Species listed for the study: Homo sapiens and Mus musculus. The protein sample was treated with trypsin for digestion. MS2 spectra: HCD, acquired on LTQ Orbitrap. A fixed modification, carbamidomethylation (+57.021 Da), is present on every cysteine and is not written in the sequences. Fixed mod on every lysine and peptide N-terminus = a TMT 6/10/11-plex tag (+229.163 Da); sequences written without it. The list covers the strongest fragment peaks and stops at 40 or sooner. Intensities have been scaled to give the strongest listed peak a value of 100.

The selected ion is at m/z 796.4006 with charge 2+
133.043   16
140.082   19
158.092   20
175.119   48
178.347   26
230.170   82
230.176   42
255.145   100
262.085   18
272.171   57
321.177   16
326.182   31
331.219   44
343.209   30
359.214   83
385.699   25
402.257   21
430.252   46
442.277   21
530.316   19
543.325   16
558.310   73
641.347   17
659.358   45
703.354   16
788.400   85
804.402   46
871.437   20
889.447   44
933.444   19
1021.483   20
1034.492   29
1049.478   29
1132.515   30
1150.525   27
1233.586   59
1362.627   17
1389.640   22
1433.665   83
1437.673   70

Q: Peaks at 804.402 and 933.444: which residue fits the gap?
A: Delta = 129.042; match: glutamate (E) (residue mass 129.043).

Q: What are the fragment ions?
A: 175.119 = y1 +R, 272.171 = y2 +P, 343.209 = y3 +A, 442.277 = y4 +V, 543.325 = y5 +T, 703.354 = y6 +C, 804.402 = y7 +T, 933.444 = y8 +E, 1034.492 = y9 +T, 1233.586 = y11 +AQ, 359.214 = b1 +E, 430.252 = b2 +A, 558.310 = b3 +Q, 659.358 = b4 +T, 788.400 = b5 +E, 889.447 = b6 +T, 1049.478 = b7 +C, 1150.525 = b8 +T, 158.092 = y1-NH3, 255.145 = y2-NH3, 326.182 = y3-NH3, 641.347 = b4-H2O, 871.437 = b6-H2O, 1132.515 = b8-H2O, 331.219 = a1, 402.257 = a2, 530.316 = a3, 1021.483 = a7, 262.085 = TC internal, 133.043 = immonium C(cam), 230.170 = tag ion

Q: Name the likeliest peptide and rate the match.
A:
#1 EAQTETCTVAPR, probability 99%

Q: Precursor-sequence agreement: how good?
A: Theoretical m/z 796.4010; mass error -0.5 ppm.

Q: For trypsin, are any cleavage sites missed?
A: No site was missed.

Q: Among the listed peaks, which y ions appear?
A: y1, y2, y3, y4, y5, y6, y7, y8, y9 and y11.